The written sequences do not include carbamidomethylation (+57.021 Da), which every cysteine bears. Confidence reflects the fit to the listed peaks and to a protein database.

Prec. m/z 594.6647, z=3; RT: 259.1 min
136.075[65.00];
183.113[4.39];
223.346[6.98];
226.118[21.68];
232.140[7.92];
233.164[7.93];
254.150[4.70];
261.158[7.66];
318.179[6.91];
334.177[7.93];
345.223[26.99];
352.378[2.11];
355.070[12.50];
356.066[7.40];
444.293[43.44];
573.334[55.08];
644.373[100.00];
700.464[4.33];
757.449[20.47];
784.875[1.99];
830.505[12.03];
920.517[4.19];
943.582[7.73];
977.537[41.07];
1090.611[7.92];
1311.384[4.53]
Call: SSVGTLFLGYIAEVLGR
Match confidence: 0.99
Modified residues: none; Calculated monoisotopic mass: 1780.9723 Da; Error: -0.0 ppm; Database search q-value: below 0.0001; Organism: Pseudomonas putida; Neutral mass: 1780.972 Da; Order not shown by the fragments: S1-F7, G16-R17
Annotation:
mz,ion
232.140,y2
345.223,y3
444.293,y4
573.334,y5
644.373,y6
757.449,y7
920.517,y8
977.537,y9
1090.611,y10
233.164,internal-LF-CO
261.158,internal-LF
318.179,internal-FLG
334.177,internal-LGY
136.075,immonium Y

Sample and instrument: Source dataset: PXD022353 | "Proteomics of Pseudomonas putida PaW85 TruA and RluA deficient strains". Material from Pseudomonas putida KT2440 was analysed. Conditions of this sample: strain: PaW85 (KT2440 isogenic); material: whole cells; genotype: truA deletion; medium: M9 glucose + casamino acids; time: mid-log phase. Digest: trypsin. Data acquired on LTQ Orbitrap XL.